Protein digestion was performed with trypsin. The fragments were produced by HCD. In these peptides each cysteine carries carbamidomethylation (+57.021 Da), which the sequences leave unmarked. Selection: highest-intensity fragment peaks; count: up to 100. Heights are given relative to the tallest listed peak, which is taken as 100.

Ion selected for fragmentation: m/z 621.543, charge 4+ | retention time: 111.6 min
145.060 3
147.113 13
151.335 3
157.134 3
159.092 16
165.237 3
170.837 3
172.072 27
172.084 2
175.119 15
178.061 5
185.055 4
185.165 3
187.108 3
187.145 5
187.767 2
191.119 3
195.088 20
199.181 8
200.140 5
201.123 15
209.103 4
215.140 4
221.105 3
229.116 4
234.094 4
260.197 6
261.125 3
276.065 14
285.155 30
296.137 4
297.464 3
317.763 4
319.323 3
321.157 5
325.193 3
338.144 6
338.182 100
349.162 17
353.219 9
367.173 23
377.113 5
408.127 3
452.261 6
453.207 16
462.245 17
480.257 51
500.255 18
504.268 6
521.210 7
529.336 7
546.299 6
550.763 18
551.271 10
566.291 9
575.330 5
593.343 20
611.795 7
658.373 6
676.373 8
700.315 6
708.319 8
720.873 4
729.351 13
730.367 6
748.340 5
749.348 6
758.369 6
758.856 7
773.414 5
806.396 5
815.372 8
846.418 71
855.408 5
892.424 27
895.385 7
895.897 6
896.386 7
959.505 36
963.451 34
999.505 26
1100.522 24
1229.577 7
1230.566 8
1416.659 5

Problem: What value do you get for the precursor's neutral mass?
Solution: Result 2482.143 Da; calc: (m/z − 1.00728) × 4.

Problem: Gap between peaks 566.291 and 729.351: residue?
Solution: That is a gap of 163.060, so it matches tyrosine (Y) (residue mass 163.063).

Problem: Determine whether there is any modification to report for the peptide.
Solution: No, none.

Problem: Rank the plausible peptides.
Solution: GHTAILTCDVWEHAYYIDYR - 99%

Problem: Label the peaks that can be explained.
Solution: 338.182 = y2 | 480.257 = b5 | 963.451 = y7 | 892.424 = y6 | 1100.522 = y8 | 367.173 = b4 | 593.343 = b6 | 195.088 = b2 | 550.763 = y8^2 | 349.162 = b4-H2O | 462.245 = b5-H2O | 159.092 = Imm-W | 453.207 = y3 | 201.123 = int. ID-CO | 175.119 = y1 | 276.065 = int. CD | 729.351 = y5 | 566.291 = y4 | 676.373 = b7-H2O | 708.319 = y10^2 | 815.372 = y12^2 | 895.385 = y13^2 | 1229.577 = y9 | 452.261 = a5 | 338.144 = int. EHA | 749.348 = y11-NH3^2 | 575.330 = b6-H2O | 321.157 = y2-NH3 | 377.113 = int. TCD | 187.145 = int. LT-CO | 296.137 = b3 | 215.140 = int. LT | 209.103 = int. HA | 229.116 = int. ID

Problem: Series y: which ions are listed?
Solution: y1, y2, y3, y4, y5, y6, y7, y8, y9, y10, y12 and y13.

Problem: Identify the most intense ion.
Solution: Assignment for m/z 338.182: y2, i.e. the last 2 residues (YR), charge 1+.